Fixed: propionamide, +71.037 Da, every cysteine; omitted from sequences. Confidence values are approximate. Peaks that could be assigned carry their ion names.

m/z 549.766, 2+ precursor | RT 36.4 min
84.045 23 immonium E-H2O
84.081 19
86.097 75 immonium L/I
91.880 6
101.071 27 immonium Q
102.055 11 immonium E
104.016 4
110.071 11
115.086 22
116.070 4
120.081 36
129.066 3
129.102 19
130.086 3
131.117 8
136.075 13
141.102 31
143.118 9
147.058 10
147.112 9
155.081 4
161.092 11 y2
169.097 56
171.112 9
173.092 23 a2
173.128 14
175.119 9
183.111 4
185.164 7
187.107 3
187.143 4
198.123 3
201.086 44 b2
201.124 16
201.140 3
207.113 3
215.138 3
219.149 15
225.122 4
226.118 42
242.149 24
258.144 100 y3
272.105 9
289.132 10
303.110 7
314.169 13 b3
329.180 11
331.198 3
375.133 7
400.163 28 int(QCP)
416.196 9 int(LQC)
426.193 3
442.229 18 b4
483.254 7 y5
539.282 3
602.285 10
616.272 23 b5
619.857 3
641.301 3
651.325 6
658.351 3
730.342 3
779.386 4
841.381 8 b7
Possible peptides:
  AELQCPQPAA (confidence 99%)
PTMs: only the fixed ones; Calculated mass: 1097.5175 Da; Explained intensity: 45%; Cleavages seen: 6 of 9; Order taken from the database: A1-E2, P6-Q7

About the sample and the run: The sample analysed here came from Homo sapiens. The sample: material: brain tissue, Brodmann area 39; extract: sarkosyl-insoluble fraction; clinical group: progressive supranuclear palsy. For digestion, trypsin was used. Instrument used: Q Exactive HF. Fragmentation used: HCD.